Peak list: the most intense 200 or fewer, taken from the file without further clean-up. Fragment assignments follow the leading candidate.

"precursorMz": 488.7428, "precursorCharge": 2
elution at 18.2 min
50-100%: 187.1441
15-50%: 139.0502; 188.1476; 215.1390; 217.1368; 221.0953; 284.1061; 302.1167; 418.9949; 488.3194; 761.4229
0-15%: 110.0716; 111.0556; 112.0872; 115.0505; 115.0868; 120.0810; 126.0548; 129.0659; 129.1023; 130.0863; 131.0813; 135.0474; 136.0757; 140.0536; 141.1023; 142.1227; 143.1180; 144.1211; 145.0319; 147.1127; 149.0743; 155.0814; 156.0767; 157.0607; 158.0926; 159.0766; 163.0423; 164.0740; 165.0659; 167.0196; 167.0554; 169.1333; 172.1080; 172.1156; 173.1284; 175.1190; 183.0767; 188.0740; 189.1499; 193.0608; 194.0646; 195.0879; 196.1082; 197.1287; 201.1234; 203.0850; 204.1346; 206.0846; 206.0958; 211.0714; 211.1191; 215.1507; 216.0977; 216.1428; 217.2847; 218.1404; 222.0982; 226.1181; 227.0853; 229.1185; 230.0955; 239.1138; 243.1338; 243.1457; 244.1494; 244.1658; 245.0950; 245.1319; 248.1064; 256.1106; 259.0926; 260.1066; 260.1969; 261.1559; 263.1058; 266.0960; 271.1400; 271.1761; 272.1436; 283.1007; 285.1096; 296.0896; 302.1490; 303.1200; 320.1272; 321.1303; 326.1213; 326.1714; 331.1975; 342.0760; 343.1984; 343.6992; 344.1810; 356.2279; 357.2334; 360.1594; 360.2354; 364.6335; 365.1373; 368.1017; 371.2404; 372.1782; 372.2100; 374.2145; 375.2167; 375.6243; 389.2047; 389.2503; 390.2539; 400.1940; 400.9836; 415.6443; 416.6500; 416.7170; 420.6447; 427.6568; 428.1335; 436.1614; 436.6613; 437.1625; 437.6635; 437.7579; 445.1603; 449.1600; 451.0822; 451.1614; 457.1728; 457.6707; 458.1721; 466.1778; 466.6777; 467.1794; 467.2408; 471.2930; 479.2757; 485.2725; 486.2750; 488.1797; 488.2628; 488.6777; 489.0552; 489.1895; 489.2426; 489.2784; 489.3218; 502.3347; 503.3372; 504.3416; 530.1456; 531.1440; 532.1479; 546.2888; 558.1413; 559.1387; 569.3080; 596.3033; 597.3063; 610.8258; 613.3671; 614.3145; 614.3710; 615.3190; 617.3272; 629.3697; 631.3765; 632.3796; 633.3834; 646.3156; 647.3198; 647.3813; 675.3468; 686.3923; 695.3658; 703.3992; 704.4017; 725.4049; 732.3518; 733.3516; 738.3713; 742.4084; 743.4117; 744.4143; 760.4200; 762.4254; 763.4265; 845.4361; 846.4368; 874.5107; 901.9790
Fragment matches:
* 147.1127 = y1
* 244.1658 = y2
* 331.1975 = y3
* 546.2888 = y5
* 617.3272 = y6
* 732.3518 = y7
* 845.4361 = y8
* 245.1319 = b2
* 360.1594 = b3
* 129.1023 = y1-18
* 130.0863 = y1-17
* 217.1368 = a2
* 218.1404 = a2 13C
* 733.3516 = y7 13C
* 846.4368 = y8 13C
Leading candidate: MIDASQSPK
Conf.: 90%
Not ruled out: none close
Explained intensity: 8%
Species: Phaffia rhodozyma
Order taken from the database: S5-Q6

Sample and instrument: Origin (species): Phaffia rhodozyma. Conditions of this sample: strain: CBS 6938; genotype: wild type; material: cells; time: 12 h culture; extract: K-ε-GG ubiquitin remnant peptide enrichment. Digest: trypsin. Acquired on Q Exactive HF-X with HCD.